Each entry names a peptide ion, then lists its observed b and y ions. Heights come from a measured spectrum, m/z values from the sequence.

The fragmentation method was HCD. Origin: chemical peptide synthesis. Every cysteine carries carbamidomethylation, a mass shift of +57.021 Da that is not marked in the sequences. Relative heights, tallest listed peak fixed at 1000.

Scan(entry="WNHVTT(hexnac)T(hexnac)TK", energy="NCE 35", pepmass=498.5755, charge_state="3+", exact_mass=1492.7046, x=[147.113,248.160,301.130,438.188,537.257,638.305], height=[480,370,100,1000,520,160], ann=["y1","y2","b2","b3","b4","b5"])

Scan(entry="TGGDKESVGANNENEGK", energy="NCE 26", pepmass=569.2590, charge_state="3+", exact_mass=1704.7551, x=[147.113,159.076,204.134,216.098,331.125,333.177,338.151,345.656,387.685,402.678,416.196,438.196,447.220,451.714,459.220,466.707,508.736,516.241,565.757,576.262,588.262,630.279,675.294,688.326,690.305,745.840,751.821,774.363,802.861,804.348,831.384,875.385,902.421,932.407,1016.464,1118.507], height=[20,250,260,40,70,100,100,50,80,240,160,110,310,150,50,150,130,60,120,430,100,100,570,50,720,30,40,1000,450,920,610,200,390,720,70,20], ann=["y1","b2","y2","b3","b4","y3","b7²⁺","y6²⁺","b8²⁺","y7²⁺","b9²⁺","y8²⁺","y4","b10²⁺","b5","y9²⁺","b11²⁺","y10²⁺","b12²⁺","y5","b6","b13²⁺","b7","y13²⁺","y6","y14²⁺","b15²⁺","b8","y16²⁺","y7","b9","y8","b10","y9","b11","y11"])

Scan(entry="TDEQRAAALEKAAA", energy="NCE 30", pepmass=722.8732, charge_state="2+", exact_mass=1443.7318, x=[161.092,217.082,232.129,360.224,422.201,478.743,489.267,543.265,550.315,607.312,614.836,630.284,642.831,673.388,678.349,772.358,843.396,956.480,1085.522,1213.617], height=[40,40,50,170,50,20,50,70,50,50,90,30,1000,20,570,120,210,350,650,100], ann=["y2","b2","y3","y4","b8²⁺","b9²⁺","y5","b10²⁺","y11²⁺","b11²⁺","y12²⁺","b5","b12²⁺","y7","b13²⁺","b7","b8","b9","b10","b11"])

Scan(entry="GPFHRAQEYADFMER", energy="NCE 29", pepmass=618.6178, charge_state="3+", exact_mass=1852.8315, x=[155.081,175.119,298.159,302.150,397.706,435.202,462.228,543.759,579.278,582.270,595.310,636.791,666.347,697.297,708.322,710.326,768.334,776.852,794.406,850.386,923.448,931.398,1060.440], height=[368,241,34,34,184,92,494,264,172,494,34,241,23,471,264,80,586,1000,103,1000,126,276,161], ann=["b2","y1","b5²⁺","b3","b7²⁺","y3","b8²⁺","b9²⁺","b10²⁺","y4","b5","b11²⁺","b6","y5","y11²⁺","b12²⁺","y6","y12²⁺","b7","y13²⁺","b8","y7","y8"])

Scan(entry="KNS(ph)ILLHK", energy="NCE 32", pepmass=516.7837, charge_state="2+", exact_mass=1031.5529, x=[147.113,243.145,284.172,375.202,397.256,410.144,452.736,510.340,623.424,636.312,749.396,790.422,886.455,904.465], height=[1000,146,348,79,146,34,101,135,101,79,79,67,67,101], ann=["y1","b2","y2","b6²⁺","y3","b3","y7²⁺","y4","y5","b5","b6","y6","b7","y7"])

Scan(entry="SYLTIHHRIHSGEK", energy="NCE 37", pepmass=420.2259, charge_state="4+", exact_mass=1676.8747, x=[147.113,167.092,251.103,333.177,367.528,413.730,420.209,438.906,476.600,482.260,550.789,557.268,607.331,657.855,670.352,714.397,826.453,963.512,1100.571], height=[660,30,220,180,330,50,700,100,60,680,1000,180,260,320,140,50,190,490,50], ann=["y1","y3²⁺","b2","y3","y9³⁺","y7²⁺","y4","y11³⁺","y12³⁺","y8²⁺","y9²⁺","y5","y10²⁺","y11²⁺","y6","y12²⁺","y7","y8","y9"])

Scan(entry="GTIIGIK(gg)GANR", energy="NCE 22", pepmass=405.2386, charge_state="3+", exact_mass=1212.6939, x=[159.076,175.119,272.160,289.162,330.183,360.199,385.245,386.725,415.236,417.220,442.266,463.277,471.778,528.320,555.350,659.358,772.442,829.464], height=[160,20,90,40,580,60,60,230,860,700,40,30,1000,340,10,140,10,150], ann=["b2","y1","b3","y2","y5²⁺","y3","b4","y6²⁺","y7²⁺","y4","b5","b9²⁺","y8²⁺","y9²⁺","b6","y5","y6","y7"])

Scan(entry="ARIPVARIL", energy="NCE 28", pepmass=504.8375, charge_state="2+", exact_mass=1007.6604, x=[132.102,228.146,245.186,334.726,341.230,382.748,391.268,439.290,469.319,472.324,537.351,571.393,608.388,668.445,781.529], height=[118,412,98,216,177,804,78,216,39,39,157,39,98,1000,608], ann=["y1","b2","y2","y6²⁺","b3","b7²⁺","y7²⁺","b8²⁺","y8²⁺","y4","b5","y5","b6","y6","y7"])

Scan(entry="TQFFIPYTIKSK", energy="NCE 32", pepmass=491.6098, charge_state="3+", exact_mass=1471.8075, x=[147.113,230.114,234.145,238.166,288.689,362.240,370.221,377.182,418.747,475.324,524.250,576.372,622.358,637.334,734.387,739.435,836.488,949.572,1096.640], height=[51,1000,153,10,41,296,10,398,745,143,163,479,10,82,10,214,888,82,20], ann=["y1","b2","y2","y4²⁺","y5²⁺","y3","y6²⁺","b3","y7²⁺","y4","b4","y5","y10²⁺","b5","b6","y6","y7","y8","y9"])